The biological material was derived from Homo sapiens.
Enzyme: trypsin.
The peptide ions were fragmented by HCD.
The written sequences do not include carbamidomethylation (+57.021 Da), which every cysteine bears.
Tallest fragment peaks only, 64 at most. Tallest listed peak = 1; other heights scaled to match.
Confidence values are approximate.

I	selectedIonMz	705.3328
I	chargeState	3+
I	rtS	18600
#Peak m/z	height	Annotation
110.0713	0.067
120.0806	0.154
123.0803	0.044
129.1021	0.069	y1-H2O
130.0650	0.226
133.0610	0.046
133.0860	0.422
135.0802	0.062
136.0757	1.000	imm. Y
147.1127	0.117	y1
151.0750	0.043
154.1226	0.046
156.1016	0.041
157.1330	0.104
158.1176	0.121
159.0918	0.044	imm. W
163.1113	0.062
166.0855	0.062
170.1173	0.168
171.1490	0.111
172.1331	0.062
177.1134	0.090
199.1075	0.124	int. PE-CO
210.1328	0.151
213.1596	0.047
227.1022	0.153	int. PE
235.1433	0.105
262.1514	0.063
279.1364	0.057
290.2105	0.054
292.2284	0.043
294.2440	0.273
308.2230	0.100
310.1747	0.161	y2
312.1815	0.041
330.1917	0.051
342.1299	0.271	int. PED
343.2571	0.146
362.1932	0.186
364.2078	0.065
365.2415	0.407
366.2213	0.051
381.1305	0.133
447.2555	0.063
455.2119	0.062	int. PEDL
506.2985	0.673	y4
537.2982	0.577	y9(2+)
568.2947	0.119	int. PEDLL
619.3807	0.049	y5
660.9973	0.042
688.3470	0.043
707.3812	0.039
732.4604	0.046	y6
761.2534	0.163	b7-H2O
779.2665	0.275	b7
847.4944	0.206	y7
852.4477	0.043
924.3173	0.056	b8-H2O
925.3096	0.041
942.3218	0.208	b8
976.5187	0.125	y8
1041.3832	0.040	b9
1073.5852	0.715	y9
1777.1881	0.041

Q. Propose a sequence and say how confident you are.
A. WDGEGSM(ox)YVPEDLLPVYK (prob. 99%)

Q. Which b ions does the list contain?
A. b7, b8 and b9.

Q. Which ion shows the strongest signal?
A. m/z 136.0757 represents imm. Y, namely the immonium ion of tyrosine.